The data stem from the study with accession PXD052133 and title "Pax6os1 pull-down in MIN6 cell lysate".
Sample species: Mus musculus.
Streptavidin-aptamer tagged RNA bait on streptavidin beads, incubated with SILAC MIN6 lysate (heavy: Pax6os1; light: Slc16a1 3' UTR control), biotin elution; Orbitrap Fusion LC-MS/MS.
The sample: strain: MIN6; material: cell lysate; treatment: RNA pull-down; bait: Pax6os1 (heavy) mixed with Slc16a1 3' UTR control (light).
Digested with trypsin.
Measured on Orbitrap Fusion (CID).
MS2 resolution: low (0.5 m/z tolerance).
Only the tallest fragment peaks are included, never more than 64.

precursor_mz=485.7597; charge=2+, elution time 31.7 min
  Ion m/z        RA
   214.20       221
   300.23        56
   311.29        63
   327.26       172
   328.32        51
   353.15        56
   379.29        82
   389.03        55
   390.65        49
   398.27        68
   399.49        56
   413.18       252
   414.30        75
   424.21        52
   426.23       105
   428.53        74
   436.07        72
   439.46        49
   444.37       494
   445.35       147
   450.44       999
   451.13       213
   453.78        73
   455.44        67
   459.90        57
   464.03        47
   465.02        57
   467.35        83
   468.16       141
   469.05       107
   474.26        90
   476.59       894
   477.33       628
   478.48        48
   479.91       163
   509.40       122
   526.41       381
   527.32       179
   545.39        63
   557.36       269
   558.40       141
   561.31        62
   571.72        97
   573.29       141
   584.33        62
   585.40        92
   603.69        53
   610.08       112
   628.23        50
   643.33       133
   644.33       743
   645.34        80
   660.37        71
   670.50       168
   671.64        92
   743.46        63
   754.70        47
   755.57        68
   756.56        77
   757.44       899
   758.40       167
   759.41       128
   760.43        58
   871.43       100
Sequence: VNLAM(ox)DVGK(+8) [99%]
Modified residues: oxidation on M5 and a heavy SILAC label on K9; Mass error: +0.4 ppm; Bond coverage: 6 of 8; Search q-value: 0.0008; Neutral mass: 969.505 Da; Residues whose order the peaks leave open: V7-K9
Peaks accounted for: y(3) 311.29, y(4) 426.23, y(5) 573.29, y(6) 644.33, y(7) 757.44, y(7)^2 379.29, y(8) 871.43, b(2) 214.20, b(3) 327.26, b(4) 398.27, b(5) 545.39, b(6) 660.37, b(6)-NH3 643.33, precursor-H2O^2 476.59, y(6) 13C 645.34, y(7) 13C 758.40